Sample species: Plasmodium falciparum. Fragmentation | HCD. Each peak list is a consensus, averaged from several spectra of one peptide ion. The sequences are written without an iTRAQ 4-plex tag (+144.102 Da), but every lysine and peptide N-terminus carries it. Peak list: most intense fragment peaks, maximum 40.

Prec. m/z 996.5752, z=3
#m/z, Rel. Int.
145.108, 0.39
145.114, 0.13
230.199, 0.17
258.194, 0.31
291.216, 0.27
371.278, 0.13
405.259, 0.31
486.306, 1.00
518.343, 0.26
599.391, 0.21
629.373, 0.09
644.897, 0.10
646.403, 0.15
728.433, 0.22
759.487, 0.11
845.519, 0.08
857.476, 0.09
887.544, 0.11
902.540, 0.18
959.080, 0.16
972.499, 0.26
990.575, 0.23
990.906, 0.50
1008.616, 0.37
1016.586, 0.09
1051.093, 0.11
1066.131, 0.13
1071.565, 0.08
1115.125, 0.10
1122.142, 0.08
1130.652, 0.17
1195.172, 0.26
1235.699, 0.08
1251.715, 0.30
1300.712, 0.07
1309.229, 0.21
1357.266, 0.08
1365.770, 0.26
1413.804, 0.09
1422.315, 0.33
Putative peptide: ILDLEEDVLNKEKEQLQLNK
Estimated confidence: 99%
PTMs: only the fixed ones
Elemental formula: C121[13C]12H227N31[15N]4O41
Theoretical neutral mass: 2986.7038 Da
Order taken from the database: K11-E12
Annotation:
| m/z | ion |
|---|---|
| 145.108 | intact tag |
| 230.199 | a1 |
| 258.194 | b1 |
| 291.216 | y1 |
| 371.278 | b2 |
| 405.259 | y2 |
| 486.306 | b3 |
| 518.343 | y3 |
| 599.391 | b4 |
| 629.373 | y4-NH3 |
| 644.897 | y8++ |
| 646.403 | y4 |
| 728.433 | b5 |
| 759.487 | y5 |
| 845.519 | y10++ |
| 857.476 | b6 |
| 887.544 | y6 |
| 902.540 | y11++ |
| 959.080 | y12++ |
| 972.499 | b7 |
| 990.575 | precursor-H2O+++ |
| 990.906 | precursor-NH3+++ |
| 1008.616 | y13++ |
| 1016.586 | y7 |
| 1051.093 | b14++ |
| 1066.131 | y14++ |
| 1071.565 | b8 |
| 1115.125 | b15++ |
| 1122.142 | y15-NH3++ |
| 1130.652 | y15++ |
| 1195.172 | y16++ |
| 1235.699 | b17++ |
| 1251.715 | y17++ |
| 1300.712 | y18-NH3++ |
| 1309.229 | y18++ |
| 1357.266 | y19-NH3++ |
| 1365.770 | y19++ |